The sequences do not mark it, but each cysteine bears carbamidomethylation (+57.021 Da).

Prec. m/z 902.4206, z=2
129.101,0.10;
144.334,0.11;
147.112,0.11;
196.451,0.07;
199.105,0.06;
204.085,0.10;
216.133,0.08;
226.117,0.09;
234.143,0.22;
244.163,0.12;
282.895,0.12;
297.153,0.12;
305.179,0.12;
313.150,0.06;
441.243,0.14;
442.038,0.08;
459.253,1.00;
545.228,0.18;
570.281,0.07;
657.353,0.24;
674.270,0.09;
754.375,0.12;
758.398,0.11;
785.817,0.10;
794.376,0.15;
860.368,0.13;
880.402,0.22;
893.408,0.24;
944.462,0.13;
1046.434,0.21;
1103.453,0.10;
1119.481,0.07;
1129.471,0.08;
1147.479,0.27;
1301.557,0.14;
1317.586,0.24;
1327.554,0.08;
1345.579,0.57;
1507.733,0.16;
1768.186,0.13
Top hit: TDRGDESVGETPTPGASK
Conf.: 99%
Next best: nothing close
Formula: C72H118N22O32 | Calculated monoisotopic mass: 1802.8282 Da | Intensity explained: 72% | Backbone bonds with an ion: 10 of 17 | Protein: Splicing factor 3B subunit 1 (SF3B1, A0A671YK81) | Protein positions: 326-343 | Protein's organism: Sparus aurata | Measured neutral mass: 1802.827 Da
Marked peaks: 459.253: y5; 1345.579: b13; 1147.479: b11; 657.353: y7; 1317.586: a13; 893.408: parent-18^2; 234.143: y2; 1046.434: b10; 545.228: b5; 794.376: y16^2; 441.243: y5-18; 944.462: y10; 860.368: b8; 305.179: y3; 758.398: y8; 147.112: y1; 129.101: y1-18; 226.117: int PGA; 674.270: b6; 1129.471: b11-18; 216.133: y2-18; 1119.481: a11; 199.105: int TP; 313.150: int PGAS

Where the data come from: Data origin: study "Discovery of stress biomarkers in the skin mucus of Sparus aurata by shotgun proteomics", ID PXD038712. Organism: Sparus aurata. Sample details: material: skin mucus; treatment: hypoxia. Digestion of the proteins employed trypsin. Spectrometer: Q Exactive.